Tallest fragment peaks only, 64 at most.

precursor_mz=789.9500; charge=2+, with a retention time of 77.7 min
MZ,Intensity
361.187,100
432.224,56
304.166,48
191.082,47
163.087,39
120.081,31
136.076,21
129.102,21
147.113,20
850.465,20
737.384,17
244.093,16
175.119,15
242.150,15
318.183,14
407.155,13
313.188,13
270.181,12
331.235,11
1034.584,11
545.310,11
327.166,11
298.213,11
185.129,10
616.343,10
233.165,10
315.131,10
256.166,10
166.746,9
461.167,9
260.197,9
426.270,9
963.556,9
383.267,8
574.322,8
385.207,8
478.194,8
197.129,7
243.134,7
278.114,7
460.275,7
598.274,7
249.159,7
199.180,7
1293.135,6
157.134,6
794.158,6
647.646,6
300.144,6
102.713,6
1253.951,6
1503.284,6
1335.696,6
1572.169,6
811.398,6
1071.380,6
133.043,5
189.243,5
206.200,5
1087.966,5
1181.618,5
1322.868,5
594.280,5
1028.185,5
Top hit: (+43.01)-FLGALALIYNEALK (confidence 0.99)
Modifications: carbamylation on the N-terminus | Molecular formula: C75H119N17O20 | Calculated mass: 1577.8817 Da | Mass error: +2.4 ppm | From protein: Protein S100-A6 (S100A6, P06703) | Protein positions: 76-89 | Species: Homo sapiens | Neutral mass: 1577.885 Da
Fragment ions: 120.081 immonium F | 129.102 y1-H2O | 136.076 immonium Y | 147.113 y1 | 157.134 internal-AL-CO | 163.087 a1 | 185.129 internal-AL | 191.082 b1 | 242.150 internal-LGA | 244.093 internal-NE | 256.166 internal-ALA | 260.197 y2 | 278.114 internal-YN | 298.213 internal-LAL | 304.166 b2 | 313.188 internal-GALA | 315.131 internal-NEA | 331.235 y3 | 361.187 b3 | 407.155 internal-YNE | 432.224 b4 | 460.275 y4 | 478.194 internal-YNEA | 545.310 b5 | 574.322 y5 | 616.343 b6 | 737.384 y6 | 850.465 y7 | 963.556 y8 | 1034.584 y9

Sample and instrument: The sample originates from Homo sapiens. The sample: clinical group: histologically normal; time: adult; material: monocytes; extract: basic reversed-phase peptide fractionation; method: basic reversed-phase fractionation, LTQ Orbitrap Velos; fraction: 06. The method of fragmentation was HCD.